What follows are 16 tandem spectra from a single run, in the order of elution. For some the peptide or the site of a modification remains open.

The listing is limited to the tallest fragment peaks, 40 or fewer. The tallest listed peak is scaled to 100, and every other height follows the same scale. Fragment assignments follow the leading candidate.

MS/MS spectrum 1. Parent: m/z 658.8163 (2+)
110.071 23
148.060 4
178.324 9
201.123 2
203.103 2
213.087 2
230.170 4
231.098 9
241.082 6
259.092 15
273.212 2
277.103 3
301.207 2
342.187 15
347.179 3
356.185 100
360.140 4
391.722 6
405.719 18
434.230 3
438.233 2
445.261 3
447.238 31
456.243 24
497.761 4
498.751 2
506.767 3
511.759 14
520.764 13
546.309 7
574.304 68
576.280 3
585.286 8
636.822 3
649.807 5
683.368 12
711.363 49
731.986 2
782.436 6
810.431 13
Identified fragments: 356.185 b5^2; 574.304 b4; 711.363 b5; 447.238 b7-H2O^2; 456.243 b7^2; 110.071 immonium H; 405.719 b6^2; 259.092 y2-H2O; 511.759 b8-H2O^2; 520.764 b8^2; 810.431 b6; 683.368 a5; 231.098 int(TE); 585.286 b9^2; 546.309 a4; 782.436 a6; 649.807 precursor-H2O^2; 230.170 whole tag; 148.060 y1; 360.140 int(TEE); 445.261 b3; 347.179 b5-H2O^2; 277.103 y2; 576.280 b9-H2O^2; 203.103 int(TE-CO); 201.123 int(VT); 273.212 a1; 213.087 int(TE-H2O); 301.207 b1
Sequence: [+229.1629]-ASGEHVTEEE (0.99)
Monoisotopic mass: 1315.6095 Da
Precursor neutral mass: 1315.618 Da

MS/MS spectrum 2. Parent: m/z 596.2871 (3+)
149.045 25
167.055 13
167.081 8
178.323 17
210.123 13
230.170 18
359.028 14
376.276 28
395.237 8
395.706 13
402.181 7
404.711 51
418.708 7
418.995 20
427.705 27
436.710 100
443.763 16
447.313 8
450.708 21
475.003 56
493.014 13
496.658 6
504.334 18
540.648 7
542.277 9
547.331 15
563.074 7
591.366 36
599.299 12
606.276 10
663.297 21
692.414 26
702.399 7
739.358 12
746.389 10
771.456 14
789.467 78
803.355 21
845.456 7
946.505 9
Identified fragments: 789.467 y5; 591.366 y3; 376.276 y1; 692.414 y4; 803.355 b7-H3PO4; 663.297 b5; 230.170 whole tag; 504.334 y2; 443.763 y6^2; 771.456 y5-H2O; 599.299 b5-CH4SO; 606.276 b4; 542.277 b4-CH4SO; 395.237 y5^2
Sequence: [+229.1629]-GGM[+15.9949]N[+0.9840]GAS[+79.9663]PPTSQK[+229.1629] (0.90)
Monoisotopic mass: 1785.8374 Da
Precursor neutral mass: 1785.839 Da

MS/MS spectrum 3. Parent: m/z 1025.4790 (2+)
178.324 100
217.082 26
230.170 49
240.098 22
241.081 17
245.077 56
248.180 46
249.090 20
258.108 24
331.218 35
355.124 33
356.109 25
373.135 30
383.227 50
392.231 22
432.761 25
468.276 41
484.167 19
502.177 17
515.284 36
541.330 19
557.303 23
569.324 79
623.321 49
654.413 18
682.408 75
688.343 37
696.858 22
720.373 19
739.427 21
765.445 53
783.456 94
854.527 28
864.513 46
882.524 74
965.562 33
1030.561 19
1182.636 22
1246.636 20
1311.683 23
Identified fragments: 783.456 b5; 569.324 b3; 682.408 b4; 882.524 b6; 765.445 b5-H2O; 230.170 whole tag; 623.321 b9^2; 864.513 b6-H2O; 468.276 b2; 331.218 b1; 355.124 int(DEQ-H2O); 965.562 b7-CH4SO; 373.135 int(DEQ); 854.527 a6; 541.330 a3; 654.413 a4; 502.177 int(DEQE)
Sequence: [+229.1629]-THTLTVM[+15.9949]TDEQEDEGV (0.85); alternatively other (0.15)
Monoisotopic mass: 2048.9411 Da
Precursor neutral mass: 2048.943 Da

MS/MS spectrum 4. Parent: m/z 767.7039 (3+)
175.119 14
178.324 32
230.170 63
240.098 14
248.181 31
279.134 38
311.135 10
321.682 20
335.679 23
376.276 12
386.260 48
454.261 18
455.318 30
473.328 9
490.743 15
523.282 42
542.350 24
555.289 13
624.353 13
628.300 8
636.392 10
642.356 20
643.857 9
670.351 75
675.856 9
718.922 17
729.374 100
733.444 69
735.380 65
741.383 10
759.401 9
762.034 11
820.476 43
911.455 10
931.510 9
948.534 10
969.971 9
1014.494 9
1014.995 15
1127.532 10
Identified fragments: 670.351 b4-H3PO4; 733.444 y4; 230.170 whole tag; 820.476 y5; 523.282 b3-H3PO4; 279.134 y2; 542.350 int(SPK[+229.1629]); 335.679 b4-H3PO4^2; 454.261 b2; 762.034 precursor-NH3^3; 911.455 b7-H3PO4; 1127.532 b9-H3PO4; 948.534 y6; 311.135 b3^2; 636.392 y3; 931.510 y6-NH3; 628.300 b10-H3PO4^2
Sequence: [+229.1629]-SHS[+79.9663]FPSGSEQQSPK[+229.1629]PY (0.95)
Monoisotopic mass: 2300.0880 Da
Precursor neutral mass: 2300.090 Da

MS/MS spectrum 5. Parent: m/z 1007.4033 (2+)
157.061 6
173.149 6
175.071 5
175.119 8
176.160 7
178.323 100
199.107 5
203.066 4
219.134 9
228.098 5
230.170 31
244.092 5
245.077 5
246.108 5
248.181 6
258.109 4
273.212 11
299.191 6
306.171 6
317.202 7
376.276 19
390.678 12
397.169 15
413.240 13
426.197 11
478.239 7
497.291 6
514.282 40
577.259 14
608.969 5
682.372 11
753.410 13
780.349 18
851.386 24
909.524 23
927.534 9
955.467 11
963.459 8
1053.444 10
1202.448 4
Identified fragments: 514.282 b3-H3PO4; 230.170 whole tag; 851.386 b6; 780.349 b5; 753.410 b6-H3PO4; 955.467 b8-H3PO4; 682.372 b5-H3PO4; 1053.444 b8; 219.134 y2; 317.202 b1; 228.098 int(SSA-H2O); 246.108 int(SSA); 1202.448 b9
Sequence: [+229.1629]-SQS[+79.9663]PAASDC[+45.9877]SSSSSSASL (0.70); alternatively [+229.1629]-S[+79.9663]QSPAASDC[+45.9877]SSSSSSASL (0.20)
The site of the modification is ambiguous.
Precursor neutral mass: 2012.792 Da

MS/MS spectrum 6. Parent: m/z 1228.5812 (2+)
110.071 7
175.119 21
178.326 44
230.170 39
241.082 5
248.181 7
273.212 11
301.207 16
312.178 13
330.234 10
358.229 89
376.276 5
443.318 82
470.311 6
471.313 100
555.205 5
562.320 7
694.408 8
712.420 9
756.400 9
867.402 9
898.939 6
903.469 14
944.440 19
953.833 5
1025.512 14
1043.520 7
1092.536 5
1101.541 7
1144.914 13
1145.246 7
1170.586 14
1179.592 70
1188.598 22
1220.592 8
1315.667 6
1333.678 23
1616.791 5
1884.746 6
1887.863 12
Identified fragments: 471.313 b3; 358.229 b2; 443.318 a3; 1179.592 precursor-H3PO4^2; 230.170 whole tag; 1333.678 y11; 175.119 y1; 944.440 y17-H3PO4^2; 301.207 b1; 1025.512 b9-H3PO4; 903.469 y7; 312.178 y2; 1887.863 y17-H3PO4; 273.212 a1; 330.234 a2; 712.420 b6; 867.402 y15-H3PO4^2; 756.400 y6; 1220.592 y10; 694.408 b6-H2O; 562.320 y4; 110.071 immonium H; 1315.667 y11-H2O; 898.939 b16-H3PO4^2; 1092.536 b19-H3PO4^2
Sequence: [+229.1629]-AGIPGSS[+79.9663]EDLSTEFGHHIHR (0.90); alternatively [+229.1629]-AGIPGS[+79.9663]SEDLSTEFGHHIHR (0.05)
The site of the modification is ambiguous.
Monoisotopic mass: 2455.1484 Da
Precursor neutral mass: 2455.148 Da

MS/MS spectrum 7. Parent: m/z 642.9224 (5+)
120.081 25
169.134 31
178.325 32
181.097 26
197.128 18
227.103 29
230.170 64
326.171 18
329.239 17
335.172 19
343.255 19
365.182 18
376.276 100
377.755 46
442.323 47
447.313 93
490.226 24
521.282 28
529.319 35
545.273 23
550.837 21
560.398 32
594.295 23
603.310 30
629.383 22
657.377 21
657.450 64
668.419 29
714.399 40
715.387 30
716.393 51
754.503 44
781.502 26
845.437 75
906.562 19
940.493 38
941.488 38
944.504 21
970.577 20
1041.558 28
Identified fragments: 376.276 y1; 447.313 y2; 230.170 whole tag; 657.450 y4; 377.755 y5^2; 754.503 y5; 714.399 b5; 941.488 b7 iso1; 940.493 b7; 529.319 b3; 560.398 y3; 629.383 a4; 657.377 b4; 343.255 b1
Sequence: [+229.1629]-LGEQGPEPGPT[+79.9663]PPQTPT[+79.9663]PPSTPPLAK[+229.1629] via the M+1 peak (0.20); alternatively [+229.1629]-LGEQGPEPGPT[+79.9663]PPQT[+79.9663]PTPPSTPPLAK[+229.1629] via the M+1 peak (0.20); alternatively [+229.1629]-LGEQGPEPGPTPPQT[+79.9663]PT[+79.9663]PPSTPPLAK[+229.1629] via the M+1 peak (0.10); alternatively [+229.1629]-LGEQGPEPGPT[+79.9663]PPQTPTPPST[+79.9663]PPLAK[+229.1629] via the M+1 peak (0.05); alternatively other (0.45)
The site of the modification is ambiguous.
Precursor neutral mass: 3209.576 Da (M+1 peak)

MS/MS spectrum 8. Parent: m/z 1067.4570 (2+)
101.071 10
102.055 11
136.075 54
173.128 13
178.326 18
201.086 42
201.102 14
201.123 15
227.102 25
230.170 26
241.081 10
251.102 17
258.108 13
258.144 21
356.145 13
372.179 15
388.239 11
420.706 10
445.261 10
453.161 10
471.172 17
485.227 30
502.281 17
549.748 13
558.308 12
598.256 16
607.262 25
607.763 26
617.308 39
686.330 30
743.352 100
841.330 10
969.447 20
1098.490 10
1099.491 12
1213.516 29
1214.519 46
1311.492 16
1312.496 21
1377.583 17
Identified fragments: 743.352 b7-H3PO4; 136.075 immonium Y; 201.086 y2-H2O; 617.308 b5; 686.330 b6-H3PO4; 1213.516 b11-H3PO4; 230.170 whole tag; 227.102 int(PE); 258.144 int(SLG); 1312.496 b11 iso1; 969.447 b9-H3PO4; 502.281 b4; 471.172 int(PEED); 1311.492 b11; 201.123 int(LS); 173.128 int(LS-CO); 258.108 int(GAE); 356.145 int(PEE); 1099.491 b10-H3PO4 iso1; 388.239 b2; 102.055 immonium E; 1098.490 b10-H3PO4; 445.261 b3; 841.330 b7
Sequence: [+229.1629]-GTGGDS[+79.9663]GPEEDYLSLGAEA (0.85); alternatively other (0.15)
Monoisotopic mass: 2132.8990 Da
Precursor neutral mass: 2132.899 Da

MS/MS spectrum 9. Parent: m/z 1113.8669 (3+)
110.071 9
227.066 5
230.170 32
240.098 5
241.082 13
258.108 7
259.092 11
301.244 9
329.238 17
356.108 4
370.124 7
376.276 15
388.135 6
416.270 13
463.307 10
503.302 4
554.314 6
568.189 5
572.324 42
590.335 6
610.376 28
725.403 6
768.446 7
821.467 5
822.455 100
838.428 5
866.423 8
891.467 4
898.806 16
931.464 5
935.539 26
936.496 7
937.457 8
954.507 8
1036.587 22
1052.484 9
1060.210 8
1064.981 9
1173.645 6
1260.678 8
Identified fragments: 822.455 y5; 572.324 b4-H3PO4; 230.170 whole tag; 610.376 y3; 935.539 y6; 1036.587 y7; 329.238 b1; 376.276 y1; 416.270 b2; 463.307 y2; 301.244 a1; 110.071 immonium H; 1052.484 b8; 866.423 b6; 937.457 b7; 954.507 b8-H3PO4; 1260.678 y9; 768.446 b6-H3PO4; 1173.645 y8; 725.403 y4; 838.428 a6; 891.467 y14^2; 503.302 b3
Sequence: [+229.1629]-VSSS[+79.9663]PVAN[+0.9840]GM[+15.9949]ASGSSTVSFSHTLPDFSK[+229.1629] (0.90)
Monoisotopic mass: 3338.5783 Da
Precursor neutral mass: 3338.579 Da

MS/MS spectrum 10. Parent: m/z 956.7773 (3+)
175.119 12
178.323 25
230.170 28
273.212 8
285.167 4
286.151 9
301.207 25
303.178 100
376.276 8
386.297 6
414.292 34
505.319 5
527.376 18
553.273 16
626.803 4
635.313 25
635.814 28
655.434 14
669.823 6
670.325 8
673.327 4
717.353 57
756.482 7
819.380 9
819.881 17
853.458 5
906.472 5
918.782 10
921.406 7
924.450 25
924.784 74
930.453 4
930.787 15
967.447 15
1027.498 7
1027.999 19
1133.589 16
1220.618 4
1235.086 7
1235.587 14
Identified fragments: 303.178 y2; 717.353 y6; 414.292 b2; 230.170 whole tag; 635.814 y11^2 iso1; 301.207 b1; 635.313 y11^2; 527.376 b3; 819.881 y15-H3PO4^2 iso1; 1133.589 b8; 553.273 int(PPRSD); 655.434 b4; 175.119 y1; 819.380 y15-H3PO4^2; 286.151 y2-NH3; 273.212 a1; 670.325 y12-H2O^2 iso1; 756.482 b5; 1027.498 b17-H3PO4^2; 386.297 a2; 669.823 y12-H2O^2; 626.803 y11-NH3^2; 285.167 y2-H2O
Sequence: [+229.1629]-ALIQTC[+45.9877]LN[+0.9840]S[+79.9663]PDSPPRSDPTTDQR (0.70); alternatively [+229.1629]-ALIQTC[+45.9877]LNSPDS[+79.9663]PPRSDPTTDQR via the M+1 peak (0.20)
Precursor neutral mass: 2867.310 Da

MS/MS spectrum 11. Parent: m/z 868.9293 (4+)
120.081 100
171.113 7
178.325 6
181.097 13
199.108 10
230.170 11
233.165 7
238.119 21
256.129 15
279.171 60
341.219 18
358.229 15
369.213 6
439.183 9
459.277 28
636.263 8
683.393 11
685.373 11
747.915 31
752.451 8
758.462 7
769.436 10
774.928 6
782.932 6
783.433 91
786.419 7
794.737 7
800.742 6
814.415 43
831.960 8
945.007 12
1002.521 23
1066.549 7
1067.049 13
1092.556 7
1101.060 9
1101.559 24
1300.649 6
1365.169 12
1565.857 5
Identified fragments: 120.081 immonium F; 783.433 b10^2; 279.171 y2; 814.415 b5; 747.915 b9^2; 459.277 b2; 1002.521 b14^2; 238.119 int(PTG-H2O); 256.129 int(PTG); 358.229 b1; 1067.049 b15^2 iso1; 181.097 int(TP-H2O); 945.007 b13^2; 685.373 b4; 683.393 b8^2; 230.170 whole tag; 199.108 int(TP); 1101.060 b16-H3PO4^2; 439.183 int(PPED); 831.960 b11^2; 752.451 int(PPK[+229.1629]EA); 171.113 int(GI); 1066.549 b15^2; 786.419 a5; 369.213 int(PTGI); 1565.857 b10
Sequence: [+229.1629]-QTPEEPPK[+229.1629]EAPPEDQS[+79.9663]PTAEEPTGIFL (0.90); alternatively [+229.1629]-QTPEEPPK[+229.1629]EAPPEDQSPTAEEPT[+79.9663]GIFL (0.05)
The site of the modification is ambiguous.
Monoisotopic mass: 3471.6740 Da
Precursor neutral mass: 3471.688 Da

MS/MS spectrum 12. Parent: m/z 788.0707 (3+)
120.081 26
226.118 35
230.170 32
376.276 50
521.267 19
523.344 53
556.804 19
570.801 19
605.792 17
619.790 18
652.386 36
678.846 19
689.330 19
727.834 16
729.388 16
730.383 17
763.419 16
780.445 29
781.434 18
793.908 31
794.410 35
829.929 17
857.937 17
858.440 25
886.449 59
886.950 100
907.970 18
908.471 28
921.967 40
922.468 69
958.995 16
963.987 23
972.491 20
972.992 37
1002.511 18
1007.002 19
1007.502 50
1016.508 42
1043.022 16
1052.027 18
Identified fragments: 886.950 b14^2 iso1; 922.468 b15^2 iso1; 886.449 b14^2; 921.967 b15^2; 794.410 b11^2 iso1; 230.170 whole tag; 793.908 b11^2; 858.440 b13^2 iso1; 857.937 b13^2; 730.383 b4; 729.388 b10^2
Sequence: [+229.1629]-ELEELSERLEEAGGASAGQR via the M+2 peak (0.40); alternatively other (0.60)
Precursor neutral mass: 2361.190 Da (M+2 peak)

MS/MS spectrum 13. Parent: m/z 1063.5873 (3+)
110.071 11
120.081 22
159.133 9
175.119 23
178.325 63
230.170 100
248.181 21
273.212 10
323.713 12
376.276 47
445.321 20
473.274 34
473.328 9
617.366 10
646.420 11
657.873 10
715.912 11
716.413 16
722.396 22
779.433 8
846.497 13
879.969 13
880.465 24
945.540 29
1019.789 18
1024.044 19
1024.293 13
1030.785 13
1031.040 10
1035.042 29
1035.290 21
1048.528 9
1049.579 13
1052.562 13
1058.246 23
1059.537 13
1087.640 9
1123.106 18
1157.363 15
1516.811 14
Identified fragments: 230.170 whole tag; 473.274 b4^2; 945.540 b4; 880.465 b11^2 iso1; 175.119 y1; 722.396 b8^2; 716.413 y11^2 iso1; 846.497 y6; 879.969 b11^2; 323.713 y4^2; 646.420 y4; 715.912 y11^2; 657.873 b7^2; 1087.640 y8
Sequence: [+229.1629]-ENK[+229.1629]N[+0.9840]LQQEISDLTEQIAEGGK[+229.1629]R (0.65); alternatively [+229.1629]-EN[+0.9840]K[+229.1629]NLQQEISDLTEQIAEGGK[+229.1629]R (0.20)
The site of the modification is ambiguous.
Precursor neutral mass: 3187.740 Da

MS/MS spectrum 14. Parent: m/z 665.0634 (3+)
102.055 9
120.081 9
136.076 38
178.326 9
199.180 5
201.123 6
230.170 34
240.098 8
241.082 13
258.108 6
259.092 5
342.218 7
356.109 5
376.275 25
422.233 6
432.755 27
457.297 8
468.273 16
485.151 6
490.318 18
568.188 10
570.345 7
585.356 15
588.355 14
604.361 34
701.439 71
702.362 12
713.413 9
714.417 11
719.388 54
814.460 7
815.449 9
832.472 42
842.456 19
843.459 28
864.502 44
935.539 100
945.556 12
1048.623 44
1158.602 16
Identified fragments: 935.539 b7; 701.439 b5; 719.388 y4; 1048.623 b8; 864.502 b6; 832.472 y5; 136.076 immonium Y; 230.170 whole tag; 604.361 y3; 376.275 y1; 490.318 y2; 588.355 b4; 702.362 y4-NH3; 945.556 y6; 815.449 y5-NH3; 570.345 b4-H2O; 201.123 int(SL)
Sequence: [+229.1629]-GLTSLYALILN[+0.9840]NNK[+229.1629] (0.95)
Monoisotopic mass: 1992.1661 Da
Precursor neutral mass: 1992.168 Da

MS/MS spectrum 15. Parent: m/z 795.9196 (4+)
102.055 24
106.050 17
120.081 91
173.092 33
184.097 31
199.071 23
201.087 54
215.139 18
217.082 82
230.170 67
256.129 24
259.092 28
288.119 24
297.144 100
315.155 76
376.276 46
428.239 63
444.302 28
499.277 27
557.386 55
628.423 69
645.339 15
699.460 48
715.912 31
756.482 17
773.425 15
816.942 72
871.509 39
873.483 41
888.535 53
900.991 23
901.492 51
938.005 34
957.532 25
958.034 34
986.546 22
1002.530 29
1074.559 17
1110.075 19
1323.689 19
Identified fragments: 120.081 immonium F; 217.082 y2-H2O; 628.423 b4; 230.170 whole tag; 557.386 b3; 699.460 b5; 871.509 b7; 958.034 b14^2 iso1; 444.302 b2; 957.532 b14^2; 288.119 y3-H2O; 102.055 immonium E; 900.991 b13^2; 1323.689 b21-NH3^2; 106.050 y1; 756.482 b6
Sequence: [+229.1629]-TLLAAGDK[+100.0160]DGDGK[+229.1629]IGVEEFSTLVAES (0.40); alternatively other (0.60)
Precursor neutral mass: 3179.649 Da

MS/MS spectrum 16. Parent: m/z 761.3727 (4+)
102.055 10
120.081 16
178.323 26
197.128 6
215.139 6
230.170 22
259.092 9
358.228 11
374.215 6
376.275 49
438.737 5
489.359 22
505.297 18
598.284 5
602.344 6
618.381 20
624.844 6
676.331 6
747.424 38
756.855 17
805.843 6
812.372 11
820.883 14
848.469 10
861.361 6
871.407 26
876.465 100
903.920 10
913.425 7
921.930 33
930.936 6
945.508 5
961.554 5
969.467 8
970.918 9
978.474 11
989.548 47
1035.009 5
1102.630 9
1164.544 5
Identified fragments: 876.465 b5; 376.275 y1; 989.548 b6; 747.424 b4; 921.930 y13-H3PO4^2; 871.407 y12-H3PO4^2; 230.170 whole tag; 489.359 y2; 618.381 b3; 505.297 b2; 120.081 immonium F; 820.883 y11-H2O^2; 978.474 y14-H3PO4^2; 358.228 b1; 102.055 immonium E; 848.469 a5; 1102.630 b7; 259.092 int(EE); 970.918 y13^2; 624.844 y8-H2O^2; 197.128 int(LT-H2O); 215.139 int(LT); 961.554 a6; 1035.009 b15-H3PO4^2; 945.508 y6-H2O
Sequence: [+229.1629]-QFLEELLTT[+79.9663]QC[+45.9877]DRFSQ[+0.9840]EEIK[+229.1629] (0.50); alternatively [+229.1629]-QFLEELLTT[+79.9663]Q[+0.9840]C[+45.9877]DRFSQEEIK[+229.1629] (0.40)
Precursor neutral mass: 3041.462 Da

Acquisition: Origin (species): Mus musculus. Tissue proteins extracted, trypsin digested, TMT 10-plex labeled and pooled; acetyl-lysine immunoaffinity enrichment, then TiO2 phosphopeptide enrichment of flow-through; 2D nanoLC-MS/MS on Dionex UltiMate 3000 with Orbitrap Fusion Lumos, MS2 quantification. The sample: strain: C57BL/6J; material: quadriceps muscle; extract: TiO2 phosphopeptide enrichment (acetyl-lysine flow-through); sex: male; mixed groups: young, aged, aged + Corylin, pooled reference. Digestion was done with trypsin. The peptides were measured on Orbitrap Fusion Lumos.